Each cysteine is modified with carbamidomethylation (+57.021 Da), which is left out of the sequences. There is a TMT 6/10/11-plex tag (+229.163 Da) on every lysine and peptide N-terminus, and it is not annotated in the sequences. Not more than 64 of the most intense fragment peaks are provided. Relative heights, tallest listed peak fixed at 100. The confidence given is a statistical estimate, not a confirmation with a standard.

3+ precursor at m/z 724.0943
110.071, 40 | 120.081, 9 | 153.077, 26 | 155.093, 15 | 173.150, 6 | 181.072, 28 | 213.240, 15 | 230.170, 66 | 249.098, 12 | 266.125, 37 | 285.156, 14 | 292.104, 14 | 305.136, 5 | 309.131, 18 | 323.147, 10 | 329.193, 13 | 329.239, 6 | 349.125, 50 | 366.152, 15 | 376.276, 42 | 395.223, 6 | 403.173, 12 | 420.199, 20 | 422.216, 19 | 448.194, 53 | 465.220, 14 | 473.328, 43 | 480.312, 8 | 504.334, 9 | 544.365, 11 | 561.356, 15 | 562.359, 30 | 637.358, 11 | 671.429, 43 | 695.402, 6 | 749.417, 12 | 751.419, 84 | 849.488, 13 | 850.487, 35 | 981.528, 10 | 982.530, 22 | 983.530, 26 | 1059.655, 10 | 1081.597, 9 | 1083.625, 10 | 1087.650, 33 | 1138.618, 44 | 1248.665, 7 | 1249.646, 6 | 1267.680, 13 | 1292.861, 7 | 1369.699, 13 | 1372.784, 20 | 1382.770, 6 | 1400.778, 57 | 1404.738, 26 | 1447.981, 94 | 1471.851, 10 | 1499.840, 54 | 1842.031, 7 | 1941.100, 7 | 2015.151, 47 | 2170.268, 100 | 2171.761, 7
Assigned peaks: whole tag at 230.170, b1 at 329.239, y1 at 376.276, y2 at 473.328, y4 at 671.429, a6 at 1059.655, y8 at 1083.625, b6 at 1087.650, a9 at 1372.784, b9-H2O at 1382.770, b9 at 1400.778, a10 at 1471.851, b10 at 1499.840, y13 at 1842.031, precursor at 2170.268
Candidate: VGSQKEPSEVPTPK
Reliability: medium, 80%
Also possible: none of these (very low, 20%)
Observed mass: 2169.261 Da

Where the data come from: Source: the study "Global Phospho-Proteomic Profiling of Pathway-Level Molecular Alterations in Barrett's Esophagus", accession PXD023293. The specimen is from Homo sapiens. The proteins underwent trypsin digestion. Analysis was carried out on Q Exactive HF-X. Charge deconvolution was applied to those fragments whose charge was readable.